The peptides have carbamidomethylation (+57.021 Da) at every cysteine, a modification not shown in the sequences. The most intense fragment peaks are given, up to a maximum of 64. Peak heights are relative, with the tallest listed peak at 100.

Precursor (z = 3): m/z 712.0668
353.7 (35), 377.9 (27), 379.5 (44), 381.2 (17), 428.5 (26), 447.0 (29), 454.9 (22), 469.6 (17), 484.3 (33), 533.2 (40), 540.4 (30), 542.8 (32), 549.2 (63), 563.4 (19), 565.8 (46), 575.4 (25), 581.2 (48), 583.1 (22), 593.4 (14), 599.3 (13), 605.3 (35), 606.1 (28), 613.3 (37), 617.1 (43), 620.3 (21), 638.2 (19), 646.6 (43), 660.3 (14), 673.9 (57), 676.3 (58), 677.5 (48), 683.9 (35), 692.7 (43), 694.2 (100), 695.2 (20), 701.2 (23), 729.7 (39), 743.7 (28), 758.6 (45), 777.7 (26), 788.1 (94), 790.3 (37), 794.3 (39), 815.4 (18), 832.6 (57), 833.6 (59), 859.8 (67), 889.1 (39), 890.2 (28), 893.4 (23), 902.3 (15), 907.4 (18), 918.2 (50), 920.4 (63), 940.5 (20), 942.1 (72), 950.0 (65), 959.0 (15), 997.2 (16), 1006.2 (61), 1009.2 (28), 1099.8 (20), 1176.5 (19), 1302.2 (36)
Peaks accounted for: 599.3 (y17^3+), 1176.5 (b10), 673.9 (b12^2+), 794.3 (b15^2+), 959.0 (b18^2+)
Potential peptides:
* LIIDSPKDFFVAGLADTLAK 90%
Formula: C100H160N22O29 | Theoretical neutral mass: 2133.1722 Da | Precursor mass error: +3.0 ppm | Cleavages seen: 5 of 19 | Organism: Trichococcus patagoniensis | Neutral mass: 2133.179 Da

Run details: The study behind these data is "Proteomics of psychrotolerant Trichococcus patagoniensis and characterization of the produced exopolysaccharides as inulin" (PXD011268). Origin (species): Trichococcus patagoniensis. Sample conditions: strain: DSM 18806T; material: cells; treatment: growth at 30 °C; extract: French press lysate, in-gel tryptic digest; fraction: gel slice b. Proteolytic enzyme: trypsin. Mass spectrometer LTQ Orbitrap, fragmentation CID. Expect fragment mass errors of up to 0.5 m/z.